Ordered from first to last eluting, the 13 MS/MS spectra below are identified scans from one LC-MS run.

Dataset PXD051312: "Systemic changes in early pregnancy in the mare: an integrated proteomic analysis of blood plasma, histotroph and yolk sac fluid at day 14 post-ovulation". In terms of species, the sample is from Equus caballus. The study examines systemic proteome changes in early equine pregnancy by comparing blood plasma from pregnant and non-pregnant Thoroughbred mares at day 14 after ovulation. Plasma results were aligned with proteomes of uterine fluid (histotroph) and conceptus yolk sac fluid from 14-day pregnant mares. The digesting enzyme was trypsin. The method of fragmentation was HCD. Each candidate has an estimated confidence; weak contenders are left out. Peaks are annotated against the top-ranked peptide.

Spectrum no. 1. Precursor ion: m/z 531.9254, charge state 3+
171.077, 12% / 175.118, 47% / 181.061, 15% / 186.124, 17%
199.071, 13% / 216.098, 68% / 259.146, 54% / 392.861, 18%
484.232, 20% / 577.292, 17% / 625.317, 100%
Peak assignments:
- y1, 175.118
- internal GK, 186.124
- b2-NH3, 199.071
- b2, 216.098
- y4^2+, 259.146
- y8^2+, 484.232
- y11^2+, 625.317
Leading candidate: TNEPGKYTADEGRR 90%
Error: +0.0 ppm
Intensity explained: 84%
Protein match: Lipocalin 1 (LCN1, A0A3Q2H6B9)

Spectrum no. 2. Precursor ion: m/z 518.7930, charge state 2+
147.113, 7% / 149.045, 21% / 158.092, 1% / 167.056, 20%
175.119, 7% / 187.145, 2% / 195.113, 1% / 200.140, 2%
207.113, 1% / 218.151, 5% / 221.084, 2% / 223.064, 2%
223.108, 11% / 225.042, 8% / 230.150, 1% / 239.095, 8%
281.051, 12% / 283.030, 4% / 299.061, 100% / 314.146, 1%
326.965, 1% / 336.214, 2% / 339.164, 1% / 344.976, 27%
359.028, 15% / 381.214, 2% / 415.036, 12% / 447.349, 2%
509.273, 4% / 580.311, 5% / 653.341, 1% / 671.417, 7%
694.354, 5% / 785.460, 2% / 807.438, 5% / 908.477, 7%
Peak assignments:
- y1, 147.113
- y2-H2O, 200.140
- y2, 218.151
- b2, 230.150
- y7-NH3^2+, 339.164
- y3, 381.214
- y5, 509.273
- y6, 580.311
- y7, 694.354
- y8, 807.438
- y9, 908.477
Leading candidate: KTLNAGAYAK 90%
Error: +0.1 ppm
Intensity explained: 14%
Protein match: Palmitoyl-protein thioesterase 1 (PPT1, A0A3Q2HPS3)

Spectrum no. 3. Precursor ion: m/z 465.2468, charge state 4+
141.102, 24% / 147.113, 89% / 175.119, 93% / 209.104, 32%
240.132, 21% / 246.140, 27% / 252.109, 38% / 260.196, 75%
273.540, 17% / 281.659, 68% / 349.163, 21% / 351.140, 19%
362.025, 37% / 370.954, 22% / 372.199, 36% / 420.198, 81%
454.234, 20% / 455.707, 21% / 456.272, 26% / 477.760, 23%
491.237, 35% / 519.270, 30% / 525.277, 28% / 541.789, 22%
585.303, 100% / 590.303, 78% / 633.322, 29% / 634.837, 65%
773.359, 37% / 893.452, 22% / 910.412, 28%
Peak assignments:
- a2, 141.102
- y1, 147.113
- internal HA, 209.104
- internal NH, 252.109
- y2, 260.196
- internal PNH, 349.163
- b4, 420.198
- y8^2+, 477.760
- b5, 491.237
- internal PNHAV, 519.270
- y9^2+, 541.789
- y10^2+, 585.303
- b6, 590.303
- y11^2+, 634.837
Leading candidate: APNHAVVSQSDRAQHLK 99%
Error: -1.3 ppm
Intensity explained: 56%
Protein match: Lactotransferrin (LTF, O77811)

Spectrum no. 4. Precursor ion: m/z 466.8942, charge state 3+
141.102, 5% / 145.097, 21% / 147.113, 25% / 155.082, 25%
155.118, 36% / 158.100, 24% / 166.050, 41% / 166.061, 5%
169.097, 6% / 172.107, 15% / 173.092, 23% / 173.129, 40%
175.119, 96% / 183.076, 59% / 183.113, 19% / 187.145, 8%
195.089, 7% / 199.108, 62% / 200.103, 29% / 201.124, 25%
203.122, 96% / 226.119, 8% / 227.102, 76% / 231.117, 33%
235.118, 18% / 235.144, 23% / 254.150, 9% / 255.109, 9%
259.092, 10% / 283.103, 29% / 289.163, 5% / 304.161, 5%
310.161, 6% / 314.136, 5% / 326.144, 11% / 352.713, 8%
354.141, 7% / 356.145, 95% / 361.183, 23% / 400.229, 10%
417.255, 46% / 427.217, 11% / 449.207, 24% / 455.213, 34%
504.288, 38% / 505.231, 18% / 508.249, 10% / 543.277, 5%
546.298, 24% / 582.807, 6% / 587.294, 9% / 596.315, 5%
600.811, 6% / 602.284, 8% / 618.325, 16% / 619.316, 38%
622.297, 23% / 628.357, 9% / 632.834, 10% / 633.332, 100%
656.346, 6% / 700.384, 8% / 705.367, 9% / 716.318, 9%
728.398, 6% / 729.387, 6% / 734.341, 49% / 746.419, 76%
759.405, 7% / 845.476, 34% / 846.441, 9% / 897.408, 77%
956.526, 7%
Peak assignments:
- a2, 145.097
- b2-H2O, 155.082
- b2, 173.092
- y1, 175.119
- b3-H2O, 254.150
- y5^2+, 310.161
- y3-NH3, 400.229
- y3, 417.255
- y7^2+, 449.207
- y4, 504.288
- y5-NH3, 602.284
- y5, 619.316
- y6, 734.341
- y7, 897.408
Leading candidate: ATVMVYDDSNKR 99%
Error: -0.1 ppm
Intensity explained: 26%
Protein match: Vasodilator-stimulated phosphoprotein (VASP, F6VZY5)

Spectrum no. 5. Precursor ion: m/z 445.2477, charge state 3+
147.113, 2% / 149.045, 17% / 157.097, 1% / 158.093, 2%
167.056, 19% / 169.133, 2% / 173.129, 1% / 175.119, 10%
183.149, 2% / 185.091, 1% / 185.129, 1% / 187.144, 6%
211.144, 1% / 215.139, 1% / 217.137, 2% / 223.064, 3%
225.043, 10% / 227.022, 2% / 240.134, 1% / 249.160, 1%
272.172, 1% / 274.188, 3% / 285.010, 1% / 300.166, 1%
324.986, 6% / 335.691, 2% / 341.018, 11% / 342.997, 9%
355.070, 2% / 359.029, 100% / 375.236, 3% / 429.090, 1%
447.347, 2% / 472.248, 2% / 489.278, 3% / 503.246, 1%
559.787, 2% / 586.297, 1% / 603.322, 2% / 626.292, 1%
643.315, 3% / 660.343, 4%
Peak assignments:
- y1-NH3, 158.093
- y1, 175.119
- b2-NH3, 211.144
- y2, 274.188
- y3, 375.236
- y4-NH3, 472.248
- y4, 489.278
- y5-NH3, 586.297
- y5, 603.322
- y6-NH3, 643.315
- y6, 660.343
Leading candidate: VKLMTTGNNTVR 90%
Error: +2.2 ppm
Intensity explained: 13%
Protein match: Ubiquitin-conjugating enzyme E2 Z (UBE2Z, F6U401)

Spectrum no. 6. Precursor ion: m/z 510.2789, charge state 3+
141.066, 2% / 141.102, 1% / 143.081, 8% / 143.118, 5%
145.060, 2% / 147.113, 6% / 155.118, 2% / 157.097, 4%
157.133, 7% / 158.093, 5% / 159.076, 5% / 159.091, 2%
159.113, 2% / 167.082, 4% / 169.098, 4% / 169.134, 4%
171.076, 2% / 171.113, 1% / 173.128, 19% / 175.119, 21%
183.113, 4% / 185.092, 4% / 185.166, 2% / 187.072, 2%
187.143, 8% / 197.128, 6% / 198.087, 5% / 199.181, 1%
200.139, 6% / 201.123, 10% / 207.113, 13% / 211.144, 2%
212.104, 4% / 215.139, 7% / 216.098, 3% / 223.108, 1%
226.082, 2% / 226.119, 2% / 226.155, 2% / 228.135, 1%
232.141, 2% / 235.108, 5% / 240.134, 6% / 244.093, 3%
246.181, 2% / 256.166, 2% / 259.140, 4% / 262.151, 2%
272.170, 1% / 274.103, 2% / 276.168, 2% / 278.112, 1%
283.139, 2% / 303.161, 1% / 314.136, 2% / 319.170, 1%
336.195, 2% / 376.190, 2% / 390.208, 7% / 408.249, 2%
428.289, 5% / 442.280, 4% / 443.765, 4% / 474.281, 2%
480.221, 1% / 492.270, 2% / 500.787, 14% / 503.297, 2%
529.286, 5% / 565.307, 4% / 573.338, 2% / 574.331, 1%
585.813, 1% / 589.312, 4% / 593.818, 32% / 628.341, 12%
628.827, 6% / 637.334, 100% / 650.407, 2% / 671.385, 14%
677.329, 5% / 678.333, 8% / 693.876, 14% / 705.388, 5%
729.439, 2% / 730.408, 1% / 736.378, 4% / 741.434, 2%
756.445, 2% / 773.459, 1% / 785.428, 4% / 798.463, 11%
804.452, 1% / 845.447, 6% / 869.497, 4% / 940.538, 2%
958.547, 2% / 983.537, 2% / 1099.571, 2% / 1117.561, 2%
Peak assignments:
- internal AS-H2O, 141.066
- b2, 143.081
- internal GL-CO, 143.118
- internal SG, 145.060
- y1-NH3, 158.093
- internal AS, 159.076
- internal GL, 171.113
- internal IS-CO, 173.128
- y1, 175.119
- internal IS-H2O, 183.113
- internal GE, 187.072
- internal ASG-H2O, 198.087
- internal IS, 201.123
- internal ASG, 216.098
- internal EN-H2O, 226.082
- y2, 232.141
- internal EN, 244.093
- b3, 256.166
- internal SGE, 274.103
- y3, 319.170
- y4, 390.208
- y8^2+, 408.249
- y9^2+, 443.765
- y10-NH3^2+, 492.270
- y10^2+, 500.787
- y5-NH3, 529.286
- y11^2+, 565.307
- y12^2+, 593.818
- y13-NH3^2+, 628.827
- y13^2+, 637.334
- y14^2+, 693.876
- y7-NH3, 741.434
- y8-NH3, 798.463
- y9-NH3, 869.497
- y10-NH3, 983.537
Leading candidate: AAISGENAGLVRASGR 99%
Error: +2.0 ppm
Intensity explained: 58%
Protein match: Inter-alpha-trypsin inhibitor heavy chain H1 (ITIH1, A0A9L0S1S1)

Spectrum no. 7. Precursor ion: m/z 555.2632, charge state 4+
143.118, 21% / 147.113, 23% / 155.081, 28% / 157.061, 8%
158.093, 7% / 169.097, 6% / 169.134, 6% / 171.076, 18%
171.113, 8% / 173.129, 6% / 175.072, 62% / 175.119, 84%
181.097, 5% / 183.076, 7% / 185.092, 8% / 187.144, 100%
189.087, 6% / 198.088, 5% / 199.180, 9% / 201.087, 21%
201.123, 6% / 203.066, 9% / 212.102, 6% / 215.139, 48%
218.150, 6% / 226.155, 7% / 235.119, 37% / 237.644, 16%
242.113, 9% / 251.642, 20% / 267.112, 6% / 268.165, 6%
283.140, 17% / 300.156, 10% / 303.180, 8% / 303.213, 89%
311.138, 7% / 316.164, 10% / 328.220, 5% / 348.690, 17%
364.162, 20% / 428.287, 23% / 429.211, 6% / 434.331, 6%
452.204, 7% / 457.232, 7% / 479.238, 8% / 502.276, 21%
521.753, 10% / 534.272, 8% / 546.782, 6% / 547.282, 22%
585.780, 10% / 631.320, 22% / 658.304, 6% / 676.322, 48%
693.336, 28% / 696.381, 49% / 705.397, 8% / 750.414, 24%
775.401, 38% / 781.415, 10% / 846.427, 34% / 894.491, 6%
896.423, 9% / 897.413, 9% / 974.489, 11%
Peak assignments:
- y1-NH3, 158.093
- a2, 175.072
- y1, 175.119
- b2, 203.066
- internal SPG, 242.113
- internal PGL, 268.165
- internal PGQ, 283.140
- internal AVE, 300.156
- y2, 303.213
- internal PHE, 364.162
- y8-NH3^2+, 479.238
- internal PGLPH, 502.276
- y4, 547.282
- internal PGLPHE, 631.320
- y5, 676.322
- y12^2+, 693.336
- y6, 775.401
- y7, 846.427
- y8, 974.489
Leading candidate: DSPGLPHEPGQEQAVEEDKR 90%
Error: -2.8 ppm
Intensity explained: 44%
Protein match: Golgi membrane protein 1 (GOLM1, A0A9L0R3F3)

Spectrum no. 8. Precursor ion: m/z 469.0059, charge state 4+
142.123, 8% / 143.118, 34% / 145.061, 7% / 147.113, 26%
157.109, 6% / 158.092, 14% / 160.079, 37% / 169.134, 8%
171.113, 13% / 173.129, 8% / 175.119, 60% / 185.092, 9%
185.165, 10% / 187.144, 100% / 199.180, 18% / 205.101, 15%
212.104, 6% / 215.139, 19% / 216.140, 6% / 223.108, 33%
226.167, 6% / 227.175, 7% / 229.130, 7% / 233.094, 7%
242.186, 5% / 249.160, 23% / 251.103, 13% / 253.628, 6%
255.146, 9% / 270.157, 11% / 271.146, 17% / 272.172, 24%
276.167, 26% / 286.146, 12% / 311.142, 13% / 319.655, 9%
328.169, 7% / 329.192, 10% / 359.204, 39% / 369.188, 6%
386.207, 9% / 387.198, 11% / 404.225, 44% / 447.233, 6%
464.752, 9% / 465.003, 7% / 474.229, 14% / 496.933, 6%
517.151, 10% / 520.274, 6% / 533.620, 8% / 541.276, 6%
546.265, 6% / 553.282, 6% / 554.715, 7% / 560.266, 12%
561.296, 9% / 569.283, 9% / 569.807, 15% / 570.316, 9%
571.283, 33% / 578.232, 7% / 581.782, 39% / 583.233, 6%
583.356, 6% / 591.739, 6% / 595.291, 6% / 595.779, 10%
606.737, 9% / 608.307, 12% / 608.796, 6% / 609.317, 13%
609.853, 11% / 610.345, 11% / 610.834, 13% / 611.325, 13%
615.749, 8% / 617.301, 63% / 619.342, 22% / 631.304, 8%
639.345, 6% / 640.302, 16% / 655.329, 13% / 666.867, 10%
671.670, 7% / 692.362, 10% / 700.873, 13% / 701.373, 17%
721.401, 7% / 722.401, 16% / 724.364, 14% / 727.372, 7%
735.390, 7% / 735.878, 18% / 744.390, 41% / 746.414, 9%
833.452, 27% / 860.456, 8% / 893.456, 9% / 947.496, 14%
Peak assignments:
- b2, 145.061
- y1-H2O, 157.109
- y1-NH3, 158.092
- y1, 175.119
- y4^2+, 271.146
- y2, 276.167
- y5-NH3^2+, 319.655
- y5^2+, 328.169
- b7-H2O^2+, 359.204
- y3-NH3, 387.198
- y3, 404.225
- parent-NH3^4+, 464.752
- parent-NH3^4+ iso1, 465.003
- y8^2+, 520.274
- y9-NH3^2+, 561.296
- y9^2+, 569.807
- y10-NH3^2+, 610.834
- y10^2+, 619.342
- y5, 655.329
- b12^2+, 666.867
- y11-NH3^2+, 692.362
- y11^2+, 700.873
- y11^2+ iso1, 701.373
- y12-NH3^2+, 735.878
- y12^2+, 744.390
Leading candidate: SGLKSYVVRLDNHQTR 99%
Error: -1.1 ppm
Intensity explained: 30%
Protein match: C4a anaphylatoxin (LOC100059239, A0A9L0R7H5)

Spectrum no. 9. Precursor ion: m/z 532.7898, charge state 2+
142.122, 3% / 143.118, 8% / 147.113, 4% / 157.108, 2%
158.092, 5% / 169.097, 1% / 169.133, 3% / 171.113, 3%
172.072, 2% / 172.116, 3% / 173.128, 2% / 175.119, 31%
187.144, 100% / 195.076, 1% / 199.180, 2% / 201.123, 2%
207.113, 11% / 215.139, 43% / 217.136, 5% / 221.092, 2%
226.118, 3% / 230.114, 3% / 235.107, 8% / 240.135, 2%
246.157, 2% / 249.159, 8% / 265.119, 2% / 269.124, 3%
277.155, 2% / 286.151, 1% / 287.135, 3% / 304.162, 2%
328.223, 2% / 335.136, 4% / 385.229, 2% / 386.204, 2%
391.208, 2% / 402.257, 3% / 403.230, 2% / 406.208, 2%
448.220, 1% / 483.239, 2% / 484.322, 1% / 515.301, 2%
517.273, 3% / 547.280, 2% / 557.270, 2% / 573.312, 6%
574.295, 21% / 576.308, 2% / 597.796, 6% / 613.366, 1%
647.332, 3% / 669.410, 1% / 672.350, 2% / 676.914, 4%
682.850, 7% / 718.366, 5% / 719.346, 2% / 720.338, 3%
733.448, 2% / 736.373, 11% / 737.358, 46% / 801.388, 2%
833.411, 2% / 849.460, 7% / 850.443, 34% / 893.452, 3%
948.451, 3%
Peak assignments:
- y1-H2O, 157.108
- y1-NH3, 158.092
- y1, 175.119
- a2, 187.144
- b2, 215.139
- internal YG, 221.092
- internal IY-CO, 249.159
- internal IY, 277.155
- y2-H2O, 286.151
- y2-NH3, 287.135
- y2, 304.162
- b3, 328.223
- y4, 517.273
- y5-NH3, 557.270
- y5, 574.295
- y6-H2O, 719.346
- y6-NH3, 720.338
- y6, 737.358
- y7-NH3, 833.411
- y7, 850.443
Leading candidate: TLIYGVNER 90% or TLIYGNVER 5%
Error: -1.1 ppm
Intensity explained: 66%
Protein match: Immmunoglobulin lambda light chain variable region (IGL, A0A0A1E6I9)

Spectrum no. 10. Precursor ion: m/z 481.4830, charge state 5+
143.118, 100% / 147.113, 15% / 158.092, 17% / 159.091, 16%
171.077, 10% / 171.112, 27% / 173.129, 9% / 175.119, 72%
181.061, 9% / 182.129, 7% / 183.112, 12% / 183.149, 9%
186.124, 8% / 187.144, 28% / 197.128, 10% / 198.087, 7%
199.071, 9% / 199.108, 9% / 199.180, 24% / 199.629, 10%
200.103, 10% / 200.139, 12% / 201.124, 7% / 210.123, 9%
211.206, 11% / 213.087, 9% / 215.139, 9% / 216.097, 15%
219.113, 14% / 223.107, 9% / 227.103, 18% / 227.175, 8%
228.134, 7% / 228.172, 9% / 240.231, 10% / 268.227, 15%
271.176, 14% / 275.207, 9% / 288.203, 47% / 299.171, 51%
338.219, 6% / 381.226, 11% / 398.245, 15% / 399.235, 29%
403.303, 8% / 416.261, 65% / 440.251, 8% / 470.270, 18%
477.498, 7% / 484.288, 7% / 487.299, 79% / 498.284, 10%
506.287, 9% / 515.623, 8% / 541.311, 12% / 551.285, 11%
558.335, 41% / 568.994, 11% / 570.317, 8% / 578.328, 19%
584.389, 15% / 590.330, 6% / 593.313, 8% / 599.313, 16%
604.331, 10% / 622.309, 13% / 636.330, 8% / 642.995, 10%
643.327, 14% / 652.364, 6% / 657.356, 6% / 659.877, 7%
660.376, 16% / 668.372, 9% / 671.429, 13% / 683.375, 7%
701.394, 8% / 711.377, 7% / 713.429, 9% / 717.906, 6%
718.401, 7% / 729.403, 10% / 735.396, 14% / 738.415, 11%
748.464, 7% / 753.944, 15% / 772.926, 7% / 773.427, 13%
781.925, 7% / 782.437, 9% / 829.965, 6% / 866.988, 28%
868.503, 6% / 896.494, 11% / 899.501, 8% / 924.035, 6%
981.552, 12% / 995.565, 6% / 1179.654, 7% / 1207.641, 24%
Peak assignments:
- a2, 143.118
- y1-NH3, 158.092
- b2, 171.112
- y1, 175.119
- internal GK, 186.124
- internal SQ-H2O, 198.087
- internal PE-CO, 199.108
- internal AQ, 200.103
- internal QV-CO, 200.139
- internal PD, 213.087
- internal SQ, 216.097
- internal PE, 227.103
- internal QV, 228.134
- internal VK, 228.172
- a3, 271.176
- y2, 288.203
- b3, 299.171
- y3-NH3, 399.235
- y3, 416.261
- y8-H2O^2+, 440.251
- y4-NH3, 470.270
- y4, 487.299
- y5-NH3, 541.311
- y5, 558.335
- b16^3+, 578.328
- b7, 738.415
- b14^2+, 753.944
- b16^2+, 866.988
Leading candidate: GIQVKPDVGKLRSQPELAAQLR 99%
Error: +1.2 ppm
Intensity explained: 51%
Protein match: Villin like (VILL, A0A9L0RFR2)

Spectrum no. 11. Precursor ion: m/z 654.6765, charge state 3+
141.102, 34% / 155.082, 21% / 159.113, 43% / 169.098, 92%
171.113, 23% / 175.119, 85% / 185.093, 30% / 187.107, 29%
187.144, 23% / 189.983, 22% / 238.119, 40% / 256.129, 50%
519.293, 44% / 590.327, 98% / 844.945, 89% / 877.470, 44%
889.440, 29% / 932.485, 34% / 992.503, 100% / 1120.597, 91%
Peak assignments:
- a2, 159.113
- b2-H2O, 169.098
- y1, 175.119
- internal SP, 185.093
- b2, 187.107
- b3-H2O, 256.129
- y5, 519.293
- y6, 590.327
- y17^2+, 844.945
- y9, 877.470
- y10, 992.503
- y11, 1120.597
Leading candidate: VSSPAADTLKDSSLAGSLSR 90%
Error: +0.6 ppm
Intensity explained: 78%
Protein match: Transforming acidic coiled-coil containing protein 2 (TACC2, A0A3Q2HTI7)

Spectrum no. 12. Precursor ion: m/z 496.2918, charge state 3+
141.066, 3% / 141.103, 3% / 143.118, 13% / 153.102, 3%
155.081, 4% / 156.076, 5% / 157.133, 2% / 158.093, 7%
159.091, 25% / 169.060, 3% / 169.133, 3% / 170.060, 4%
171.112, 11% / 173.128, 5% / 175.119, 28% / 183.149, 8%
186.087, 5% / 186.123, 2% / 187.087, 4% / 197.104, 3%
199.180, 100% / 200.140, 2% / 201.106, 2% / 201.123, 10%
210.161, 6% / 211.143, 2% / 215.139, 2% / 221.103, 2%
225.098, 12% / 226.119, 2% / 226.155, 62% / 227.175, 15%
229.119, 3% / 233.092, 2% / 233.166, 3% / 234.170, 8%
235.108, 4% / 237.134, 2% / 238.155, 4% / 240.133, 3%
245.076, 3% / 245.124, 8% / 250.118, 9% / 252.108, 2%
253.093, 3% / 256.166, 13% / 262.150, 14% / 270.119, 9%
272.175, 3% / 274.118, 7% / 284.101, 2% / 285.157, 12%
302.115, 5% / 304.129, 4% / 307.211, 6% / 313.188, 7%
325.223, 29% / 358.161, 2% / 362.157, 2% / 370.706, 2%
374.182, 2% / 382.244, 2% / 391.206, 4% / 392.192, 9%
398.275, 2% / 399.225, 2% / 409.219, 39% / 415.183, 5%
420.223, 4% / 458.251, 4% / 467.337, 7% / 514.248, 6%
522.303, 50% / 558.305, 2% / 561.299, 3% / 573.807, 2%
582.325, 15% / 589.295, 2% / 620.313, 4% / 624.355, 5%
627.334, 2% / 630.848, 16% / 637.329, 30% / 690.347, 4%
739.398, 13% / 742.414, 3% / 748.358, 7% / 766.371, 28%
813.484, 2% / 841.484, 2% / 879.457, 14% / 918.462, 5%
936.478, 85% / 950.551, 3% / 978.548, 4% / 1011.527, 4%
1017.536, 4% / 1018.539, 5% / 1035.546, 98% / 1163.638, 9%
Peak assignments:
- internal GI-CO, 143.118
- y1-NH3, 158.093
- internal GI, 171.112
- y1, 175.119
- internal LP-CO, 183.149
- a2, 199.180
- internal DI-CO, 201.123
- internal LP, 211.143
- internal PK, 226.155
- b2, 227.175
- internal DI, 229.119
- internal FS, 235.108
- internal ED, 245.076
- y2-NH3, 245.124
- y2, 262.150
- internal PKV, 325.223
- internal IED, 358.161
- internal PKVG, 382.244
- y3-H2O, 391.206
- y3-NH3, 392.192
- internal KVGI, 398.275
- internal VGIE, 399.225
- y3, 409.219
- internal GIED, 415.183
- y4, 522.303
- y10-NH3^2+, 573.807
- y10^2+, 582.325
- y11^2+, 630.848
- y5, 637.329
- y6-H2O, 748.358
- y6, 766.371
- y7, 879.457
- y8-H2O, 918.462
- y8, 936.478
- y9-H2O, 1017.536
- y9, 1035.546
- y10, 1163.638
Leading candidate: LLPKVGIEDIFSR 99%
Error: -1.3 ppm
Intensity explained: 72%

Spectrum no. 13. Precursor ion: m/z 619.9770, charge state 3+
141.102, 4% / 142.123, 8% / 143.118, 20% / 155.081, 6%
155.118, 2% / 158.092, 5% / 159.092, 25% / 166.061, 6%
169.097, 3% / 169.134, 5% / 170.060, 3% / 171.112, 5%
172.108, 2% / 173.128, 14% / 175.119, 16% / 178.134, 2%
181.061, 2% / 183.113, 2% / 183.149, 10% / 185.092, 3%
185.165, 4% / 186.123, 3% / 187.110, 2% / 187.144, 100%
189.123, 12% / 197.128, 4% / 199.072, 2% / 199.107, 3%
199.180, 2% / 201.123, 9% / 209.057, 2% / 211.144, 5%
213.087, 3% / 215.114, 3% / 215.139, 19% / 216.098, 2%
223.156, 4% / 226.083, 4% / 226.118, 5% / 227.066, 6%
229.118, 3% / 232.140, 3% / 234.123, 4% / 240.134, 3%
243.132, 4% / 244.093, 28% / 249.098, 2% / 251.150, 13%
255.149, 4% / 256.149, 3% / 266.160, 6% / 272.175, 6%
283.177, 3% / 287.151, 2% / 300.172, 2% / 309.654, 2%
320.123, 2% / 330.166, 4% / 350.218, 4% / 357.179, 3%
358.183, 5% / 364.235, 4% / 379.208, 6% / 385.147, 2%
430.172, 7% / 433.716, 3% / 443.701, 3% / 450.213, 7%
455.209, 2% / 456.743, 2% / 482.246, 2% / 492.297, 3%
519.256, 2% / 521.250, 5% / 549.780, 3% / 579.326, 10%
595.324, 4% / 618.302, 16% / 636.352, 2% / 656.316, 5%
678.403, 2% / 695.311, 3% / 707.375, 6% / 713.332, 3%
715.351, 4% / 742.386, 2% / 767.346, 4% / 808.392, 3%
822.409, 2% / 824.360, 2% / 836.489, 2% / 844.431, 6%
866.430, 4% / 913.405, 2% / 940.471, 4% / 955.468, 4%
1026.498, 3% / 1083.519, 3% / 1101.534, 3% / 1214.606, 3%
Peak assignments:
- imm(W), 159.092
- y2-H2O, 171.112
- a2, 187.144
- y2, 189.123
- b2-H2O, 197.128
- b2, 215.139
- internal GDF, 320.123
- b3, 330.166
- internal LDQ, 357.179
- internal DQW, 430.172
- y7, 707.375
- y8, 844.431
- y9-NH3, 955.468
- y10-H2O, 1083.519
- y10, 1101.534
- y11, 1214.606
Leading candidate: TLDQWLEQHKGDFAGL 90%
Error: +1.9 ppm
Intensity explained: 34%
Protein match: NmrA-like family domain-containing protein 1 (NMRAL1, A0A9L0TSD8)